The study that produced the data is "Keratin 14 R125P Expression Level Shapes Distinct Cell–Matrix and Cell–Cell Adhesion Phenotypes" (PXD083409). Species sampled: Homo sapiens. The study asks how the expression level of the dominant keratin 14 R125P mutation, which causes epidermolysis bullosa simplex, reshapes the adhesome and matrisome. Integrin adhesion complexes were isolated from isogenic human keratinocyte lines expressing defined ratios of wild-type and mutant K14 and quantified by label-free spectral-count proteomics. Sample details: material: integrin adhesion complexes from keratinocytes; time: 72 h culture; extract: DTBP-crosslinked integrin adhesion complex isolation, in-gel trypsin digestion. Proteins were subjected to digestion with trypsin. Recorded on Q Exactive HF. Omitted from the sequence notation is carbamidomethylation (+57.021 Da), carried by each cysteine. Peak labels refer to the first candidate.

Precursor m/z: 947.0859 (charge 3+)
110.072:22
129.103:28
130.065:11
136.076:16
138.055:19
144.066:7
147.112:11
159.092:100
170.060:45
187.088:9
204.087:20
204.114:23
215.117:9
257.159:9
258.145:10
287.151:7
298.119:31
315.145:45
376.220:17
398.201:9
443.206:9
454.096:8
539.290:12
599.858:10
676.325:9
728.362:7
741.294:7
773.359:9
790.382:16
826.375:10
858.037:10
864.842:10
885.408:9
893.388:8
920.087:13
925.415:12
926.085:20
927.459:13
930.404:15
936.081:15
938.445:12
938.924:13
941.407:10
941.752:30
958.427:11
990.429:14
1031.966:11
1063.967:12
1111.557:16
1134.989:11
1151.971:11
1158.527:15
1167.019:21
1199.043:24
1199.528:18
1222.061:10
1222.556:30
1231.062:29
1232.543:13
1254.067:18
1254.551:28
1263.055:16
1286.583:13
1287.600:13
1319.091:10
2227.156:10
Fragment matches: Imm-W (159.09) | b2 (315.15) | b2-NH3 (298.12) | y21-CH4SO^2+ (1231.06) | y1-H2O (129.10) | y21-NH3^2+ (1254.55) | y20^2+ (1199.04) | Imm-H (110.07) | y21-H2O^2+ (1254.07) | y3 (376.22) | y21^2+ (1263.06) | Imm-Y (136.08) | y9 (1111.56) | y6 (790.38) | b8-NH3 (930.40) | y16^2+ (990.43) | b20^2+ (1232.54) | y7 (927.46) | y4 (539.29) | y17^2+ (1063.97) | y17-CH4SO^2+ (1031.97) | y1 (147.11) | y16-CH4SO^2+ (958.43) | y2-NH3 (258.15) | b14^2+ (864.84) | precursor-NH3^3+ (941.41) | y2-H2O (257.16) | y6-NH3 (773.36) | b3 (443.21) | a2 (287.15)
Proposed peptides:
1) WQQGNVFSCSVM(+15.99)HEALHNHYTQK and a sodium ion in place of a proton (+21.982 Da), position not fixed by the fragments [40%]
Measured neutral mass: 2838.236 Da